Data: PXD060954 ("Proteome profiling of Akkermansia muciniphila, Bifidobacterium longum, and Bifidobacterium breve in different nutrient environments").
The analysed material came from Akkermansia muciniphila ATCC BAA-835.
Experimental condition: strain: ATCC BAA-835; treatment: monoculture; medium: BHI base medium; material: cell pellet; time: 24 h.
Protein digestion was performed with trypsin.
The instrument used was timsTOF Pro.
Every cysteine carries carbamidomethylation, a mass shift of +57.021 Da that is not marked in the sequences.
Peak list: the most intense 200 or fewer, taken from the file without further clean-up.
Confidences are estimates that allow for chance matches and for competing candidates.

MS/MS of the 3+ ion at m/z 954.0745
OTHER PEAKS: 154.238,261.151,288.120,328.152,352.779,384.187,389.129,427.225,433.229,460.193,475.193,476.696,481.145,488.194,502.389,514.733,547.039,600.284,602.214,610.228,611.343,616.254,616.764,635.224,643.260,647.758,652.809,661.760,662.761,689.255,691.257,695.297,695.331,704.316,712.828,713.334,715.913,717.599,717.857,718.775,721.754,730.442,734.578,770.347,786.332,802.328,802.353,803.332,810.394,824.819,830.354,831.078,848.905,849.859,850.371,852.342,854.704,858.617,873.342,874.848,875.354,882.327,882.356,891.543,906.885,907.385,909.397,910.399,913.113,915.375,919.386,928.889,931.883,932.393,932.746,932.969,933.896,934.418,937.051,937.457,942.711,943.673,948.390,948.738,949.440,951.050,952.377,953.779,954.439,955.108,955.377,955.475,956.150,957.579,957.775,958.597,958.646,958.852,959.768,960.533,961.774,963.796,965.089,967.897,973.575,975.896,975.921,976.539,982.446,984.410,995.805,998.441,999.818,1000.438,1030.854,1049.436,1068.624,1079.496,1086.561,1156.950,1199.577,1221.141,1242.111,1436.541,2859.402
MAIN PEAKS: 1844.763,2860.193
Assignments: 261.151 y2+ | 695.331 y6+ | 998.441 y9+ | 712.828 y13++ | 849.859 y15++ | 906.885 y16++ | 602.214 b5+ | 689.255 b6+ | 802.328 b7+ | 475.193 b8++ | 661.760 b11++ | 1436.541 b12+ | 718.775 b12++ | 882.356 b15++ | 931.883 b16++ | 1156.950 b20++ | 1079.496 y10-H2O+ | 704.316 y13-NH3++ | 873.342 b15-H2O++ | 1844.763 b16-H2O+ | 948.390 p-NH3+++ | 2860.193 p+ | 288.120 int(DTA) | 713.334 y13++ isotope | 907.385 y16++ isotope | 932.393 b16++ isotope
Proposed sequence: DHGYESIM[+15.9949]VNCNPETVSTDFDTANK
Match confidence: firm, 99%
Mods: oxidation on M8
Monoisotopic mass: 2859.1964 Da
Mass error: +1.9 ppm
Share of listed intensity explained: 47%
Bond coverage: 13 of 24
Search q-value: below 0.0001
Protein match: Carbamoyl phosphate synthase large chain (carB, B2UPH5)
Species: Akkermansia muciniphila
Precursor neutral mass: 2859.202 Da
Order not shown by the fragments: D1-E5, P13-T15, S17-D19, D21-A23, N24-K25